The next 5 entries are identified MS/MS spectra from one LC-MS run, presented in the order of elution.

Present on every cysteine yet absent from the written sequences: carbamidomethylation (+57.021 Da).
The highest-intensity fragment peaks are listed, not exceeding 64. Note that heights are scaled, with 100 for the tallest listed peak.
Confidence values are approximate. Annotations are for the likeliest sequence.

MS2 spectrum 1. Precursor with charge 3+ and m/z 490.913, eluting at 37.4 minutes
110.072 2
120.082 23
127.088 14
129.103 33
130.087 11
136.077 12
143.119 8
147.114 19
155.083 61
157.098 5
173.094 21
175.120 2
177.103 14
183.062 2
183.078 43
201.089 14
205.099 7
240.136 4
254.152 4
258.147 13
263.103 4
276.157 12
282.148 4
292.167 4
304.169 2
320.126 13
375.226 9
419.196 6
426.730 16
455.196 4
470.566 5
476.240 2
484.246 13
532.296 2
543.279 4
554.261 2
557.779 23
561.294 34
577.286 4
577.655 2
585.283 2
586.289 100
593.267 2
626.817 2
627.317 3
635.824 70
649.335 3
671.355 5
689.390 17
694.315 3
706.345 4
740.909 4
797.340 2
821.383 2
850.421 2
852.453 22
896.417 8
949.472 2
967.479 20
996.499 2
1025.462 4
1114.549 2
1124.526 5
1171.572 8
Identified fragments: 120.082 -> F immonium, 129.103 -> y1-H2O, 130.087 -> y1-NH3, 136.077 -> Y immonium, 147.114 -> y1, 157.098 -> VG internal, 173.094 -> a2, 177.103 -> GF-CO internal, 183.078 -> b2-H2O, 201.089 -> b2, 205.099 -> GF internal, 258.147 -> y2-H2O, 263.103 -> FD internal, 276.157 -> y2, 282.148 -> b3-H2O, 292.167 -> YK internal, 304.169 -> VGF internal, 320.126 -> GFD internal, 375.226 -> y3, 419.196 -> VGFD internal, 426.730 -> y7 2+, 484.246 -> y8 2+, 543.279 -> y5-H2O, 554.261 -> FDYK internal, 557.779 -> y9 2+, 561.294 -> y5, 577.286 -> y10-H2O 2+, 586.289 -> y10 2+, 626.817 -> y11-H2O 2+, 635.824 -> y11 2+, 689.390 -> y6, 852.453 -> y7, 949.472 -> y8-H2O, 967.479 -> y8, 1114.549 -> y9, 1171.572 -> y10
Call: (ac)-SAVGFDYKGEVEK
ID confidence: confident, 99%

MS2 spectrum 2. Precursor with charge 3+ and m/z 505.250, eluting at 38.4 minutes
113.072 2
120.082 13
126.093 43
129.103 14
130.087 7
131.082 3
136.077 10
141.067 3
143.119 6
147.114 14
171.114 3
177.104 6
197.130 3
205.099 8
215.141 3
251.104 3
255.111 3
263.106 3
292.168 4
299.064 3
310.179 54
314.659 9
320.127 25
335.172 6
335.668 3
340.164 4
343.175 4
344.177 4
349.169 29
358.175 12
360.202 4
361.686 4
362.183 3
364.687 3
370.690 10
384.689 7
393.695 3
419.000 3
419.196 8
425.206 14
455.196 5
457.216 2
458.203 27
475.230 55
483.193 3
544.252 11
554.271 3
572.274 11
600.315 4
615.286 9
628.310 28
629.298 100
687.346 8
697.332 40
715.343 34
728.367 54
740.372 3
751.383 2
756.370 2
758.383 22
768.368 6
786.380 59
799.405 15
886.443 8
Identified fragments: 120.082 -> F immonium, 126.093 -> K(ac)-NH3 immonium, 129.103 -> y1-H2O, 130.087 -> y1-NH3, 136.077 -> Y immonium, 143.119 -> K(ac) immonium, 147.114 -> y1, 171.114 -> AV internal, 177.104 -> GF-CO internal, 205.099 -> GF internal, 255.111 -> b2-NH3, 263.106 -> FD internal, 292.168 -> y2-H2O, 310.179 -> y2, 314.659 -> b5 2+, 320.127 -> GFD internal, 343.175 -> b3, 349.169 -> b6-H2O 2+, 358.175 -> b6 2+, 364.687 -> y6 2+, 384.689 -> b7-H2O 2+, 393.695 -> b7 2+, 419.196 -> VGFD internal, 425.206 -> y3, 458.203 -> b4, 483.193 -> GFDY internal, 554.271 -> y4-H2O, 572.274 -> y4, 600.315 -> a5, 628.310 -> b5, 629.298 -> y5, 687.346 -> a6, 697.332 -> b6-H2O, 715.343 -> b6, 728.367 -> y6, 758.383 -> a7, 768.368 -> b7-H2O, 786.380 -> b7, 799.405 -> y7, 886.443 -> y8
Call: DRADK(ac)SAVGFDYK
ID confidence: fairly confident, 85%
Close rivals: (ac)-DRADKSAVGFDYK - doubtful, 15%

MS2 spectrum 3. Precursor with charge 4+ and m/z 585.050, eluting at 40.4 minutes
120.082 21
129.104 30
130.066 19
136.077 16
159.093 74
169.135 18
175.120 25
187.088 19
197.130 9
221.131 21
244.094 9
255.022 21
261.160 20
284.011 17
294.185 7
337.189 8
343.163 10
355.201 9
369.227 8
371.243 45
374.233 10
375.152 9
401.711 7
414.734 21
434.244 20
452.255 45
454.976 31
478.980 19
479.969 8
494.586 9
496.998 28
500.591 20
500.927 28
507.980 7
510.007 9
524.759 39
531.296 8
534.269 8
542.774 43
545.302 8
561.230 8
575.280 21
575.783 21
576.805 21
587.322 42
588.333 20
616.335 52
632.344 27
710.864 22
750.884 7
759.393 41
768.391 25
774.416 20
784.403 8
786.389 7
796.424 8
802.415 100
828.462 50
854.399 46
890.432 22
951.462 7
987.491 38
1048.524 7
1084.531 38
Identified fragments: 159.093 -> W immonium, 169.135 -> PV-CO internal, 175.120 -> y1, 197.130 -> PV internal, 294.185 -> PPV internal, 355.201 -> PVGT internal, 371.243 -> y3, 375.152 -> SSEA internal, 401.711 -> b7 2+, 452.255 -> PPVGT internal, 524.759 -> y20 4+, 534.269 -> y10-NH3 2+, 542.774 -> y10 2+, 545.302 -> b5, 576.805 -> b11 2+, 587.322 -> y5, 616.335 -> b6, 710.864 -> y14-H2O 2+, 759.393 -> b15-NH3 2+, 768.391 -> y15 2+, 774.416 -> a7, 784.403 -> b7-H2O, 802.415 -> b7, 890.432 -> y8, 987.491 -> y9, 1048.524 -> y20 2+, 1084.531 -> y10
Call: KISSEAWPPVGTPPSSESEPVR
ID confidence: fairly confident, 90%

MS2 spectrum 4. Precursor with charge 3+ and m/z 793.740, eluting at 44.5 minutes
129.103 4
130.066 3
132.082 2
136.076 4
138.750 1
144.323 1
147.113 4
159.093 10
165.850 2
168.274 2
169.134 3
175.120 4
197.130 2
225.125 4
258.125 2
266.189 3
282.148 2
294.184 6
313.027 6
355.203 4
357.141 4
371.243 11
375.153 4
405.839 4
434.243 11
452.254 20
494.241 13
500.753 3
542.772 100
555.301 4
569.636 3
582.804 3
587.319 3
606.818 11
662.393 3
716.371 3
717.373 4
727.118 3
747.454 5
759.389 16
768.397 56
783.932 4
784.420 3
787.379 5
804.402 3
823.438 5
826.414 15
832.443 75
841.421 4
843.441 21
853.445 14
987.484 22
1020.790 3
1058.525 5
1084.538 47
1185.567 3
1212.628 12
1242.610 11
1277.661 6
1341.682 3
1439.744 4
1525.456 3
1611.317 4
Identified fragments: 159.093 -> W immonium, 169.134 -> PV-CO internal, 175.120 -> y1, 197.130 -> PV internal, 258.125 -> AW internal, 266.189 -> b2-H2O, 282.148 -> PPS internal, 294.184 -> PPV internal, 355.203 -> PVGT internal, 371.243 -> y3, 375.153 -> SSEA internal, 452.254 -> PPVGT internal, 494.241 -> y9 2+, 542.772 -> y10 2+, 587.319 -> y5, 716.371 -> y6, 759.389 -> y15-H2O 2+, 768.397 -> y15 2+, 826.414 -> b7-H2O, 987.484 -> y9, 1084.538 -> y10, 1242.610 -> y12, 1277.661 -> b12-H2O, 1341.682 -> y13
Call: (ac)-KISSEAWPPVGTPPSSESEPVR
ID confidence: fairly confident, 90%

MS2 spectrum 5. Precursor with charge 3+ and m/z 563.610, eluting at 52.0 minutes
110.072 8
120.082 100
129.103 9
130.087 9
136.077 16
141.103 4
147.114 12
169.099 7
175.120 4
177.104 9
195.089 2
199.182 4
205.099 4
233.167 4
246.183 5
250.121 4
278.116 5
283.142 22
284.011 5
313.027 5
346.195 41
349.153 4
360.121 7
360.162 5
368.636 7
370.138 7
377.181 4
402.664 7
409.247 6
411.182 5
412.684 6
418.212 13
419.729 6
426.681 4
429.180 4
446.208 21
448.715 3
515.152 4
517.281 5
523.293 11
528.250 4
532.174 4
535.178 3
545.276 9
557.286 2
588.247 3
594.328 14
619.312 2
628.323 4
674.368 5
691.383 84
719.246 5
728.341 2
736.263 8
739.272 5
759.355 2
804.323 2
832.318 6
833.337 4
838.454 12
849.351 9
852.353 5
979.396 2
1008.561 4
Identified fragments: 110.072 -> H immonium, 120.082 -> F immonium, 129.103 -> y1-H2O, 130.087 -> y1-NH3, 136.077 -> Y immonium, 141.103 -> PA-CO internal, 147.114 -> y1, 169.099 -> PA internal, 177.104 -> FG-CO internal, 195.089 -> HG internal, 205.099 -> FG internal, 246.183 -> y2, 250.121 -> NY-CO internal, 278.116 -> NY internal, 283.142 -> PAN internal, 346.195 -> y6 2+, 349.153 -> ANY internal, 409.247 -> y3, 419.729 -> y7 2+, 446.208 -> PANY internal, 523.293 -> y4, 545.276 -> PANYV internal, 594.328 -> y5, 691.383 -> y6, 838.454 -> y7, 1008.561 -> y9
Call: (ac)-CHGHFGLFPANYVK
ID confidence: confident, 99%

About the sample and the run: The sample is from Homo sapiens. For digestion, trypsin was used. MS2 fragmentation method: HCD.